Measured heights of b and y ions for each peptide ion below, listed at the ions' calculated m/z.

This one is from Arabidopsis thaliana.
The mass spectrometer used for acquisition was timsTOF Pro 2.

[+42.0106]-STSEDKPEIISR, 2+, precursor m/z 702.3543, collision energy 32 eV
447.172 = 293 b4; 488.319 = 687 y4; 714.414 = 1000 y6; 842.509 = 748 y7; 1274.659 = 606 y11

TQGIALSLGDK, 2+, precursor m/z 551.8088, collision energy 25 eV
319.161 = 1000 y3; 400.219 = 800 b4; 432.245 = 600 y4; 519.277 = 343 y5; 632.361 = 297 y6
703.398 = 708 y7; 816.483 = 406 y8; 873.504 = 794 y9

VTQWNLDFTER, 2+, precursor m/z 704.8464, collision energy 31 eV
329.182 = 694 b3; 552.278 = 1000 y4; 667.305 = 769 y5; 780.389 = 455 y6; 894.432 = 657 y7
1080.511 = 634 y8

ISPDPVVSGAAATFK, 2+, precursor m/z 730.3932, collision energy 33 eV
294.181 = 806 y2; 413.203 = 836 b4; 665.362 = 157 y7; 752.394 = 664 y8; 851.462 = 1000 y9
950.531 = 687 y10; 1047.583 = 269 y11; 1259.663 = 388 y13